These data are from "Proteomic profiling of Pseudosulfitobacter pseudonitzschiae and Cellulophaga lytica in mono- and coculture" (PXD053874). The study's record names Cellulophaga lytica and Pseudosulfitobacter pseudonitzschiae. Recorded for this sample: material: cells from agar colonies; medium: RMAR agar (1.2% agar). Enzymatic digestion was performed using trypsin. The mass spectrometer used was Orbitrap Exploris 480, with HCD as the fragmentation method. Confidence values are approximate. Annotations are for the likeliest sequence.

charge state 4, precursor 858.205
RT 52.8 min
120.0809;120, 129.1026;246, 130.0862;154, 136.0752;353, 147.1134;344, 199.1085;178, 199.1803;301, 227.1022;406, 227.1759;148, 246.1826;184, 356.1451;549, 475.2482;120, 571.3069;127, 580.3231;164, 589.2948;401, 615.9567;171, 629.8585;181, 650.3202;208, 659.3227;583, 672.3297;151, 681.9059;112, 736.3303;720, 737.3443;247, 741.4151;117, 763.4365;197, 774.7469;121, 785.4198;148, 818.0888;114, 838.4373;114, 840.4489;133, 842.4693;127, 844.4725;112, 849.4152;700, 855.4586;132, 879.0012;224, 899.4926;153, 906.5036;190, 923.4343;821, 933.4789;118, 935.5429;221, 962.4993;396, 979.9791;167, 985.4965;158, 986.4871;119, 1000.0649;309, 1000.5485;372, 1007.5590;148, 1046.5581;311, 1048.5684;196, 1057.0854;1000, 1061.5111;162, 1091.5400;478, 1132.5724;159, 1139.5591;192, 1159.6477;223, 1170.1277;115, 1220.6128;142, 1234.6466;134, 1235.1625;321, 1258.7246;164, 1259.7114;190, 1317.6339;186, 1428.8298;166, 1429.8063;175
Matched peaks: y1 = 147.1134, y2 = 246.1826, y4 = 475.2482, y5 = 589.2948, y6 = 736.3303, y7 = 849.4152, y8 = 962.4993, y9 = 1091.5400, y11 = 1317.6339, y11^2+ = 659.3227, b2 = 227.1759, b8 = 842.4693, b9 = 899.4926, b10 = 1046.5581, b11 = 1159.6477, b11^2+ = 580.3231, b12 = 1258.7246, b12^2+ = 629.8585, b14 = 1428.8298, b17^2+ = 879.0012, b18^2+ = 935.5429, b19^2+ = 1000.0649, b20^2+ = 1057.0854, b22^2+ = 1170.1277, b23^2+ = 1234.6466, y1-H2O = 129.1026, y1-NH3 = 130.0862, y6-CH4SO = 672.3297, y7-CH4SO = 785.4198, y11-H2O^2+ = 650.3202, b20-NH3^2+ = 1048.5684, a2 = 199.1803, int PE-CO = 199.1085, int PE = 227.1022, int PEE = 356.1451, immonium F = 120.0809
Match: IIDGKESVGFLVAVKEALENPEELLM[Oxidation]NNDVK, probability 99%
Modifications: oxidation on M26; Molecular formula: C151H249N37O51S; Calculated monoisotopic mass: 3428.7749 Da; Intensity explained: 66%; Cleavages seen: 19 of 30; Protein match: Dihydrolipoyllysine-residue succinyltransferase component of 2-oxoglutarate dehydrogenase complex (Celly_1821, F0RC10); Residues: 371-401; Protein's organism: Cellulophaga lytica